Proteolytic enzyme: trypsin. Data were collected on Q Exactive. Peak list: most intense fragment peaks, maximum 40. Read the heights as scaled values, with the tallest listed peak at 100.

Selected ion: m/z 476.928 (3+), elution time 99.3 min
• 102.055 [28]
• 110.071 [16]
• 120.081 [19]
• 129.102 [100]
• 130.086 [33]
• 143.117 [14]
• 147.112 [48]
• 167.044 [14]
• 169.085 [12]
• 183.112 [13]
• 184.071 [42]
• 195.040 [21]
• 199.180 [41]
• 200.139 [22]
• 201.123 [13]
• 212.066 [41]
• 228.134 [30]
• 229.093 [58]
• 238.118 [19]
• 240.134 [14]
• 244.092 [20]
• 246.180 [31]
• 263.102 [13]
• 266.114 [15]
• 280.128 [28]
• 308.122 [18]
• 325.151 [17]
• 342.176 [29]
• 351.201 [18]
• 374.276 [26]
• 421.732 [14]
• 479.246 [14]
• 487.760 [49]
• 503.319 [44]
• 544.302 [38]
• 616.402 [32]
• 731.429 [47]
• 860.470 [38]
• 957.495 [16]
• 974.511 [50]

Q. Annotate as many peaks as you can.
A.
mz,ion
147.11,y1 +K
246.18,y2 +V
374.28,y3 +K
503.32,y4 +E
616.40,y5 +L
731.43,y6 +D
860.47,y7 +E
974.51,y8 +N
487.76,y8(2+)
544.30,y9(2+) +L
229.09,b2 +NN
342.18,b3 +L
129.10,y1-18
130.09,y1-17
421.73,y7-18(2+)
957.50,y8-17
479.25,y8-17(2+)
212.07,b2-17
325.15,b3-17
200.14,int. NL-28
228.13,int. NL
244.09,int. NE
102.06,imm(E)

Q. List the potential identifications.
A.
1) NNLLNEDLEKVK | 99%

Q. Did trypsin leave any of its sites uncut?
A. The sequence shows 1: after K10.